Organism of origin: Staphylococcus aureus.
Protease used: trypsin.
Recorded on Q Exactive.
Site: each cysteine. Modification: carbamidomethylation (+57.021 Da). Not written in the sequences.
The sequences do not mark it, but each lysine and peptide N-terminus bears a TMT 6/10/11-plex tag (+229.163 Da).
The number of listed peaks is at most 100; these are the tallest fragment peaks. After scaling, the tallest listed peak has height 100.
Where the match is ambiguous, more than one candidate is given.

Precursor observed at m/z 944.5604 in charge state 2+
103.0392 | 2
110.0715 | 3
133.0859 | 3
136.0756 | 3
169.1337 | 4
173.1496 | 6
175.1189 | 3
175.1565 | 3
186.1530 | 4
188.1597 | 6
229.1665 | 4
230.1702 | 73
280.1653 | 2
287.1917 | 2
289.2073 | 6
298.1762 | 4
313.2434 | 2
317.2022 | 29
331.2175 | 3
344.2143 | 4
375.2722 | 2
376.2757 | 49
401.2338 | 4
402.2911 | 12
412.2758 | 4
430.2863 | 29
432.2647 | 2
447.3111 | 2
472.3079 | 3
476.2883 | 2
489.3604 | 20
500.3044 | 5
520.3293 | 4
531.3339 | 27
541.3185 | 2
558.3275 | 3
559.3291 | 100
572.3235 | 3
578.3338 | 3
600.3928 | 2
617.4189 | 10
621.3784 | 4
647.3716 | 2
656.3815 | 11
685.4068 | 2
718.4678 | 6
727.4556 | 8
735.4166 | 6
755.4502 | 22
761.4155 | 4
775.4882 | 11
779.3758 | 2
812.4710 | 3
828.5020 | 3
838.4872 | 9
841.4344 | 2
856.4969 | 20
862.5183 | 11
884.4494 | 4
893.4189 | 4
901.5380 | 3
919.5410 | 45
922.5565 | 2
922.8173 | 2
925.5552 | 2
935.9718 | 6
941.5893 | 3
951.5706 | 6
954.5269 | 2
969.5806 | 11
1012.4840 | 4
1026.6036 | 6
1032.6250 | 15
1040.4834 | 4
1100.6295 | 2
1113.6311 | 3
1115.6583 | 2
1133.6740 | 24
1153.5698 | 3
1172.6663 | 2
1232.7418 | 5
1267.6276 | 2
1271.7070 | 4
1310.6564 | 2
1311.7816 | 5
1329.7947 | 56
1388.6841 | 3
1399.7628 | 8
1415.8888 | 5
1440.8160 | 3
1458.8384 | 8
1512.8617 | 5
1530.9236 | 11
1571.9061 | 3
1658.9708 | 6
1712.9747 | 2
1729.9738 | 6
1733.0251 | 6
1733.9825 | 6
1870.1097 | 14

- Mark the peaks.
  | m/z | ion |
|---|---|
| 376.2757 | y1 +K |
| 489.3604 | y2 +I |
| 617.4189 | y3 +Q |
| 718.4678 | y4 +T |
| 775.4882 | y5 +G |
| 862.5183 | y6 +S |
| 919.5410 | y7 +G |
| 1032.6250 | y8 +I |
| 1133.6740 | y9 +T |
| 1232.7418 | y10 +V |
| 1329.7947 | y11 +P |
| 1458.8384 | y12 +E |
| 317.2022 | b1 +S |
| 430.2863 | b2 +L |
| 559.3291 | b3 +E |
| 656.3815 | b4 +P |
| 755.4502 | b5 +V |
| 856.4969 | b6 +T |
| 969.5806 | b7 +I |
| 1026.6036 | b8 +G |
| 1113.6311 | b9 +S |
| 1271.7070 | b11 +GT |
| 1399.7628 | b12 +Q |
| 600.3928 | y3-NH3 |
| 901.5380 | y7-H2O |
| 1115.6583 | y9-H2O |
| 1311.7816 | y11-H2O |
| 1440.8160 | y12-H2O |
| 412.2758 | b2-H2O |
| 541.3185 | b3-H2O |
| 838.4872 | b6-H2O |
| 951.5706 | b7-H2O |
| 289.2073 | a1 |
| 402.2911 | a2 |
| 531.3339 | a3 |
| 727.4556 | a5 |
| 828.5020 | a6 |
| 941.5893 | a7 |
| 280.1653 | PVT-H2O internal |
| 298.1762 | PVT internal |
| 230.1702 | cleaved tag |

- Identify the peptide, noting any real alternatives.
  SLEPVTIGSGTQIK (prob. 0.99)

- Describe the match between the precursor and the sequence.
  The m/z should be 944.5614 in theory, so the error is -1.1 ppm.

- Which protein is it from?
  Penicillin binding protein 1 (pbp1, A0A218M136), residues 621 to 634 (other genes whose proteins hold it: 13).